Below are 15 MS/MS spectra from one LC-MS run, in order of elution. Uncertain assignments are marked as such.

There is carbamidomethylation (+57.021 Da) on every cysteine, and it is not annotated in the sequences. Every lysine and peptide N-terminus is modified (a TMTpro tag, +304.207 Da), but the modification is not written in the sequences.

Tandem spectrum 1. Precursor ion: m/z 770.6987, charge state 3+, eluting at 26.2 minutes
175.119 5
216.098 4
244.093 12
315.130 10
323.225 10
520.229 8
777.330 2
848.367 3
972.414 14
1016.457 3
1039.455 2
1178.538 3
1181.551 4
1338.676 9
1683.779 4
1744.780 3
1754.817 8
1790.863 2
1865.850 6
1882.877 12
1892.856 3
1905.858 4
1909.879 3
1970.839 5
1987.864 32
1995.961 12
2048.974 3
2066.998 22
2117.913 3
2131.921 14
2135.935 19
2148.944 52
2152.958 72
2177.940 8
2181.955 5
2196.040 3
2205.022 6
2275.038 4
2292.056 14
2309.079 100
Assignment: NEAIQAAHDSVAQEGQCR, carrying a sodium ion in place of a proton (+21.982 Da) at an undetermined site
Certainty: uncertain, 40%
Alternatives: none
Precursor neutral mass: 2309.074 Da
What each peak is: {"y_1": 175.119, "y_4": 520.229, "y_6": 777.330, "y_7": 848.367, "y_9-18": 1016.457, "b_14": 1790.863}

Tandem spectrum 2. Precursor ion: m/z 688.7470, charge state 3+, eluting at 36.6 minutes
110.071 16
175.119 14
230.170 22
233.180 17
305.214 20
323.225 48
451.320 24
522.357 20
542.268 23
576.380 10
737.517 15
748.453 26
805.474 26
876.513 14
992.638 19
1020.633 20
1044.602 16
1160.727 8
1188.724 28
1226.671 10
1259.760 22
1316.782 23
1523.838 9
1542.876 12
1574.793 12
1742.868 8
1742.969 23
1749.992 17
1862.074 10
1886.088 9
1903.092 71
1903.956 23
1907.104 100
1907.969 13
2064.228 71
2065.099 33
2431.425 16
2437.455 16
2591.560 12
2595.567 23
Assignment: KTE[Dehydrated]APAAGPEAK
Certainty: uncertain, 55%
Alternatives: KT[Dehydrated]EAPAAGPEAK (outside chance, 30%)
The site of the modification is ambiguous.
Protein match: Brain acid soluble protein 1 (Basp1, Q05175)
Precursor neutral mass: 2063.219 Da
What each peak is (top candidate): {"tag ion": 305.214, "y_1": 451.320, "y_2": 522.357, "b_1": 737.517, "y_4": 748.453, "y_5": 805.474, "y_6": 876.513, "a_4": 992.638, "b_4": 1020.633, "y_8": 1044.602, "a_6": 1160.727, "b_6": 1188.724, "y_10": 1226.671, "b_7": 1259.760, "b_8": 1316.782, "b_10": 1542.876, "parent": 2064.228}

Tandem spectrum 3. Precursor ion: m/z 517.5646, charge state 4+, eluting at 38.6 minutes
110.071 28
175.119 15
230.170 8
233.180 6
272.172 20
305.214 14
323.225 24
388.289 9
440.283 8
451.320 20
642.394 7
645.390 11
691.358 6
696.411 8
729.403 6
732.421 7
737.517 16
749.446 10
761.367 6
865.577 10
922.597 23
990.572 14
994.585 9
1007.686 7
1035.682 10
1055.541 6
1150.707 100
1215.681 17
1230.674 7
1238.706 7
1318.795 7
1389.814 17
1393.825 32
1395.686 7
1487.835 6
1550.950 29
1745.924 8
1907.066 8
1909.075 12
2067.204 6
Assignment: KQGLDPASQT[Dehydrated]K
Certainty: probable, 85%
Alternatives: none
Calculated monoisotopic mass: 2066.2306 Da
Error: -0.6 ppm
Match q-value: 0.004
Protein match: Kinesin light chain (Klc2, A0A8I5Y868)
Precursor neutral mass: 2066.229 Da
What each peak is: {"tag ion": 305.214, "y_1": 451.320, "y_3-17": 645.390, "y_4-17": 732.421, "b_1": 737.517, "y_4": 749.446, "b_2": 865.577, "b_3": 922.597, "a_4": 1007.686, "b_4": 1035.682, "b_5": 1150.707, "b_7": 1318.795}

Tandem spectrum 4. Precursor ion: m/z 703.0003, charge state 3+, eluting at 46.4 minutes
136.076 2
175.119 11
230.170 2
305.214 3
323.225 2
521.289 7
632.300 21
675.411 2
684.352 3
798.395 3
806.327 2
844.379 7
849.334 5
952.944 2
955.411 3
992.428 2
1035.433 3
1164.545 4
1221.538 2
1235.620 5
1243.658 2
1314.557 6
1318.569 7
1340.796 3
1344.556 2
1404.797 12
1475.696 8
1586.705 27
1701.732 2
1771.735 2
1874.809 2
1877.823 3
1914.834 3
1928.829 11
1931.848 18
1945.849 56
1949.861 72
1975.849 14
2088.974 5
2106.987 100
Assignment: unknown
Precursor neutral mass: 2105.979 Da

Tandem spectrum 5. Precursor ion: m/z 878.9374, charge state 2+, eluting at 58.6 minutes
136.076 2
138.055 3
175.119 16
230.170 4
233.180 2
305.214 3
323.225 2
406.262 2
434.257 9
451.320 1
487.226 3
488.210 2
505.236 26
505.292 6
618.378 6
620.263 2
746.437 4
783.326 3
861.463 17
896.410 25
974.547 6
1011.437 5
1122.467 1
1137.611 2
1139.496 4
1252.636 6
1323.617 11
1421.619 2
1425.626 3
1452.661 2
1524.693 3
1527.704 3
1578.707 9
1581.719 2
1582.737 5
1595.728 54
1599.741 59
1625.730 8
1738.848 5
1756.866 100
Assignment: EALQN[Deamidated]IYDQSDR
Certainty: secure, 99%
Alternatives: none
Calculated monoisotopic mass: 1755.8600 Da
Error: +0.1 ppm
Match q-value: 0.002
Protein match: Dihydropyrimidinase-related protein 2 (Dpysl2, A0A8I6ANE0)
Precursor neutral mass: 1755.860 Da
What each peak is: {"imm Y": 136.076, "y_1": 175.119, "tag ion": 305.214, "a_1": 406.262, "b_1": 434.257, "y_4-18": 487.226, "y_4-17": 488.210, "y_4": 505.236, "b_2": 505.292, "b_3": 618.378, "y_5": 620.263, "b_4": 746.437, "y_6": 783.326, "b_5": 861.463, "y_7": 896.410, "b_6": 974.547, "y_8": 1011.437, "y_9-17": 1122.467, "b_7": 1137.611, "y_9": 1139.496, "b_8": 1252.636, "y_11": 1323.617, "parent": 1756.866}

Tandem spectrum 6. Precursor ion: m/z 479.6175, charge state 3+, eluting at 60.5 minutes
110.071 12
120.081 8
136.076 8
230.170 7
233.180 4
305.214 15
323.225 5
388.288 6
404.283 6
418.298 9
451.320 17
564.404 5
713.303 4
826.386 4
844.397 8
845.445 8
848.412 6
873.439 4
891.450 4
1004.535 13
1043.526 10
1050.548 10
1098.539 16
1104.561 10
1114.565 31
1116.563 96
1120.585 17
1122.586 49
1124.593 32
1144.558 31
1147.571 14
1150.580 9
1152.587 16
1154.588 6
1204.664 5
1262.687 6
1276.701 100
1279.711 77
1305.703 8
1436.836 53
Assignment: VFGNEIK with a sodium ion in place of a proton (+21.982 Da) (unlocalised)
Certainty: uncertain, 40%
Alternatives: none
Precursor neutral mass: 1435.831 Da
What each peak is: {"imm F": 120.081, "tag ion": 305.214, "b_1": 404.283, "y_1": 451.320, "y_2": 564.404, "a_5": 845.445, "b_5": 873.439, "parent": 1436.836}

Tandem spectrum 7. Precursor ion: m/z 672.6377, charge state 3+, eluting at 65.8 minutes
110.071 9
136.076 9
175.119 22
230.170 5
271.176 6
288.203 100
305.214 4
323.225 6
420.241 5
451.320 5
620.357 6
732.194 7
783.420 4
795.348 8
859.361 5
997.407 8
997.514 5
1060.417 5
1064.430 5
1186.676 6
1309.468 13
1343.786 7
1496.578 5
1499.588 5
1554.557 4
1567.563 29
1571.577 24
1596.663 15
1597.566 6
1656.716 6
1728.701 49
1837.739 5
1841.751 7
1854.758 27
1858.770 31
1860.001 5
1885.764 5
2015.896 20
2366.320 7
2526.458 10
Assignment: DSLYVDSDCTMDIR plus a sodium ion in place of a proton (+21.982 Da), site not determined
Certainty: probable, 90%
Alternatives: none
Protein match: Profilin-2 (Pfn2, Q9EPC6)
Precursor neutral mass: 2014.891 Da
What each peak is: {"imm Y": 136.076, "y_1": 175.119, "y_2-17": 271.176, "y_2": 288.203, "tag ion": 305.214, "b_1": 420.241, "b_3": 620.357, "b_4": 783.420, "y_6": 795.348, "y_8": 997.407, "y_13": 1596.663, "b_12": 1728.701, "parent": 2015.896}

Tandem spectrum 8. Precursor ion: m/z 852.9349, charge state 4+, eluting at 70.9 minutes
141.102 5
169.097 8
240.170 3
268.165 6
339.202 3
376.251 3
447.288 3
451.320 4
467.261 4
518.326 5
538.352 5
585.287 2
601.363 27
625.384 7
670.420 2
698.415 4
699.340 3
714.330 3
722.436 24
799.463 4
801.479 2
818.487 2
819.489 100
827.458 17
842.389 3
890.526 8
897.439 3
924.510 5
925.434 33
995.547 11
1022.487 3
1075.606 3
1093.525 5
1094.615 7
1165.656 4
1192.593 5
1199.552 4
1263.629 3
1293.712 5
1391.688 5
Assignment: AAAT[Phospho]PEPAVAQPDSTALEGATGQAPPSSK
Certainty: secure, 99%
Alternatives: none
Calculated monoisotopic mass: 3407.7107 Da
Error: -0.1 ppm
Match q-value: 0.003
Protein match: CaM kinase-like vesicle-associated protein (Camkv, Q63092)
Precursor neutral mass: 3407.710 Da
What each peak is: {"internal PA-28": 141.102, "internal PA": 169.097, "internal PAV": 268.165, "internal PAVA": 339.202, "b_1": 376.251, "b_2": 447.288, "y_1": 451.320, "internal PAVAQ": 467.261, "b_3": 518.326, "y_2": 538.352, "internal PDSTAL": 585.287, "b_4-98": 601.363, "y_3": 625.384, "b_5-98": 698.415, "b_4": 699.340, "y_4": 722.436, "y_5-18": 801.479, "y_5": 819.489, "b_6-98": 827.458, "y_6": 890.526, "a_6": 897.439, "b_7-98": 924.510, "b_6": 925.434, "b_8-98": 995.547, "b_7": 1022.487, "y_8": 1075.606, "b_8": 1093.525, "b_9-98": 1094.615, "b_10-98": 1165.656, "b_9": 1192.593, "b_10": 1263.629, "b_11-98": 1293.712, "b_11": 1391.688}

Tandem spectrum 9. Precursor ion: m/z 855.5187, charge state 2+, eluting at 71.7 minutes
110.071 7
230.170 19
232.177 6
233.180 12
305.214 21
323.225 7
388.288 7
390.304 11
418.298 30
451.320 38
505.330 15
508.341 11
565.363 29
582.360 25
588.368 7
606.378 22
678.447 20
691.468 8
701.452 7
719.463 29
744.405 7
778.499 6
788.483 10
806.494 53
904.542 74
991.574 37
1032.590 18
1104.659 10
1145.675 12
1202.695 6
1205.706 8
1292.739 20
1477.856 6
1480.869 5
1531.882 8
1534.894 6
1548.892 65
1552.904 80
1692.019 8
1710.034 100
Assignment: LSTLSPELGGK
Certainty: secure, 99%
Alternatives: none
Calculated monoisotopic mass: 1709.0220 Da
Error: +0.5 ppm
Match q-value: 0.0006
Protein match: Myelin-associated glycoprotein (Mag, P07722)
Precursor neutral mass: 1709.023 Da
What each peak is: {"tag ion": 305.214, "a_1": 390.304, "b_1": 418.298, "y_1": 451.320, "b_2": 505.330, "y_2": 508.341, "y_3": 565.363, "b_3-18": 588.368, "b_3": 606.378, "y_4": 678.447, "a_4": 691.468, "b_4-18": 701.452, "b_4": 719.463, "a_5": 778.499, "b_5-18": 788.483, "b_5": 806.494, "y_6": 904.542, "y_7": 991.574, "b_7": 1032.590, "y_8": 1104.659, "b_8": 1145.675, "b_9": 1202.695, "y_9": 1205.706, "y_10": 1292.739, "parent": 1710.034}

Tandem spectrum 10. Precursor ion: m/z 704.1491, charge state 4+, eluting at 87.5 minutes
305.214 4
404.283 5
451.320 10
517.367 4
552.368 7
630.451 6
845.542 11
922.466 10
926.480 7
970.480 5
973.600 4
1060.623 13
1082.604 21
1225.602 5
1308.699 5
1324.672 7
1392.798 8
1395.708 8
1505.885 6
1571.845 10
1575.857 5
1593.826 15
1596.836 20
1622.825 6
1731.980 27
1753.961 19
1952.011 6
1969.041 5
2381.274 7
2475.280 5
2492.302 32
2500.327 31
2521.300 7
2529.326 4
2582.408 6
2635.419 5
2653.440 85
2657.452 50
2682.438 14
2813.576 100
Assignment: VLIVSEDPELPYMRPPLSK and a sodium ion in place of a proton (+21.982 Da), position not fixed by the fragments
Certainty: uncertain, 40%
Alternatives: none
Precursor neutral mass: 2812.567 Da
What each peak is: {"tag ion": 305.214, "b_1": 404.283, "y_1": 451.320, "b_2": 517.367, "b_3": 630.451, "y_5": 845.542, "y_13-17^2": 926.480, "b_7": 1082.604, "b_9": 1308.699, "y_9": 1392.798, "y_10": 1505.885, "y_12": 1731.980, "b_14-17": 1952.011, "b_14": 1969.041, "parent": 2813.576}

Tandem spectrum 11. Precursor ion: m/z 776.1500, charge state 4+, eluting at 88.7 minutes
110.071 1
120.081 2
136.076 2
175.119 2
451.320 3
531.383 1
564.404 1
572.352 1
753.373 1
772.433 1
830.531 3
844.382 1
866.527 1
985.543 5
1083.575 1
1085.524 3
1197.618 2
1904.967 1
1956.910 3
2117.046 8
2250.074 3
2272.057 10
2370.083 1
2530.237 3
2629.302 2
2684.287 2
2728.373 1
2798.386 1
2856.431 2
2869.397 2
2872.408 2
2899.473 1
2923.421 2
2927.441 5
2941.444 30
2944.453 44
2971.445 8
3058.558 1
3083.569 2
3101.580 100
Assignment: LLLADAYSGCMAGVRPDNVAEVVAGAR and a sodium ion in place of a proton (+21.982 Da), position not fixed by the fragments
Certainty: uncertain, 40%
Alternatives: none
Precursor neutral mass: 3100.571 Da
What each peak is: {"imm Y": 136.076, "y_1": 175.119, "b_2": 531.383, "y_6": 572.352, "y_8": 772.433, "y_10": 985.543, "y_12": 1197.618, "b_15": 1904.967, "b_17": 2117.046, "y_22": 2250.074, "b_21": 2530.237, "b_22": 2629.302, "y_26": 2684.287, "b_23": 2728.373, "b_25": 2856.431, "parent": 3101.580}

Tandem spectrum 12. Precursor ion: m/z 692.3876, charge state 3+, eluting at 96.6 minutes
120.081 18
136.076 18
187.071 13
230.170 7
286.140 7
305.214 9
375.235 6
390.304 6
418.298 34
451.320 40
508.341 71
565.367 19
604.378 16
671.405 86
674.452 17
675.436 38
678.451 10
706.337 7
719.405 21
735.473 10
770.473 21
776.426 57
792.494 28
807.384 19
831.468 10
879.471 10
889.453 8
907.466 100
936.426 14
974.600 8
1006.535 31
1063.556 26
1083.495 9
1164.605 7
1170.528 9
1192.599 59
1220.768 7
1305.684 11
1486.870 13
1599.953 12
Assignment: IWN[Deamidated]GMVGELVYGK
Certainty: secure, 99%
Alternatives: none
Calculated monoisotopic mass: 2074.1418 Da
Error: -0.4 ppm
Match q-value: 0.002
Precursor neutral mass: 2074.141 Da
What each peak is: {"imm Y": 136.076, "internal GE": 187.071, "internal VGE": 286.140, "tag ion": 305.214, "a_1": 390.304, "b_1": 418.298, "y_1": 451.320, "y_2": 508.341, "b_2": 604.378, "y_3": 671.405, "b_3": 719.405, "y_4": 770.473, "b_4": 776.426, "a_5": 879.471, "b_5-18": 889.453, "b_5": 907.466, "b_6": 1006.535, "b_7": 1063.556, "a_8": 1164.605, "b_8": 1192.599, "b_9": 1305.684}

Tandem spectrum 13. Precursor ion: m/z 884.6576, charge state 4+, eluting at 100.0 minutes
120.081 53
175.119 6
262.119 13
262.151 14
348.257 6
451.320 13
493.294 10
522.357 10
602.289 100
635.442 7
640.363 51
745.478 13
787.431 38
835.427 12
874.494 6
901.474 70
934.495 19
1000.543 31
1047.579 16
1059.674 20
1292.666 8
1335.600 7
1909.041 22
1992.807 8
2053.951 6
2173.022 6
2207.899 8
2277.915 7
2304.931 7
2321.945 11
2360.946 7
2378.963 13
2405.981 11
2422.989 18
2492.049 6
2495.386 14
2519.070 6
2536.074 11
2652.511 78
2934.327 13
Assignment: STFFNVLTNSQASAENFPFCTIDPNESR and a calcium ion in place of two protons (+37.947 Da), position not fixed by the fragments
Certainty: probable, 90%
Alternatives: none
Protein match: Obg-like ATPase 1 (Ola1, A0JPJ7)
Precursor neutral mass: 3534.601 Da
What each peak is: {"imm F": 120.081, "y_1": 175.119, "internal FN": 262.119, "y_2": 262.151, "b_2": 493.294, "y_5": 602.289, "b_3": 640.363, "b_4": 787.431, "b_5": 901.474, "b_6": 1000.543, "y_11": 1335.600, "y_17": 1992.807, "b_16": 2053.951, "y_19": 2207.899, "y_20-17": 2304.931, "y_20": 2321.945, "y_21-17": 2405.981, "y_21": 2422.989, "y_22": 2536.074, "b_23": 2934.327}

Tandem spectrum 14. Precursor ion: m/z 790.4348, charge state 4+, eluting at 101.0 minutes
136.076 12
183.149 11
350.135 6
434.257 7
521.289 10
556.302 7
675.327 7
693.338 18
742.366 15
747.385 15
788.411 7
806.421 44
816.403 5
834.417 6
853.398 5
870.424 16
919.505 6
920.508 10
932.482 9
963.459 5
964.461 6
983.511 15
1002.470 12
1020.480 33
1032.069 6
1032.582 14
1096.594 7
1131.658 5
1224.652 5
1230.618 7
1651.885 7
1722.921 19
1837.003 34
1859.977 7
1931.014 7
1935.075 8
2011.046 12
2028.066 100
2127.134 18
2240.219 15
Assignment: no reliable match
Precursor neutral mass: 3157.710 Da

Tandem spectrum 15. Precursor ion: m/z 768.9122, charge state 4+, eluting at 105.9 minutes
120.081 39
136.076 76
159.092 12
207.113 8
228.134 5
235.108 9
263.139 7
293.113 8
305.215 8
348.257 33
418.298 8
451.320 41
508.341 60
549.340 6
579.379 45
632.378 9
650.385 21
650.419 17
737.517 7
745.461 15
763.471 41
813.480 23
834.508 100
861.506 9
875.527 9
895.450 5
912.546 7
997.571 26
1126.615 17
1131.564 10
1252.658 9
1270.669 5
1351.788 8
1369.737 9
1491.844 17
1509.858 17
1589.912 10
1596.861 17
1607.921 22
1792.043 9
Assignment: LMTIAYESGVNLFDTAEVYAAGK selected as M+1
Certainty: secure, 99%
Alternatives: none
Calculated monoisotopic mass: 3070.6182 Da
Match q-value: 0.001
Precursor neutral mass: 3071.620 Da (M+1 peak)
What each peak is: {"imm F": 120.081, "imm Y": 136.076, "internal AY-28": 207.113, "internal NL": 228.134, "internal AY": 235.108, "internal VY": 263.139, "internal YE": 293.113, "tag ion": 305.215, "b_1": 418.298, "y_1": 451.320, "y_2": 508.341, "b_2": 549.340, "y_3": 579.379, "b_3-18": 632.378, "b_3": 650.385, "y_4": 650.419, "b_4-18": 745.461, "b_4": 763.471, "y_5": 813.480, "b_5": 834.508, "y_6": 912.546, "b_6": 997.571, "b_7": 1126.615, "b_9-18": 1252.658, "b_9": 1270.669, "b_10": 1369.737, "b_12": 1596.861}

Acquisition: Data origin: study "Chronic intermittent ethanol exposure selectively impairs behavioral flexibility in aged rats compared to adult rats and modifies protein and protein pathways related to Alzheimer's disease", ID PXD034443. In terms of species, the sample is from Rattus norvegicus. Recorded for this sample: material: hippocampus; time: aged (70 weeks old at start); tmt mix: ethanol gavage and water gavage rats; fraction: 11. Protease used: trypsin. The instrument in this experiment was Q Exactive HF.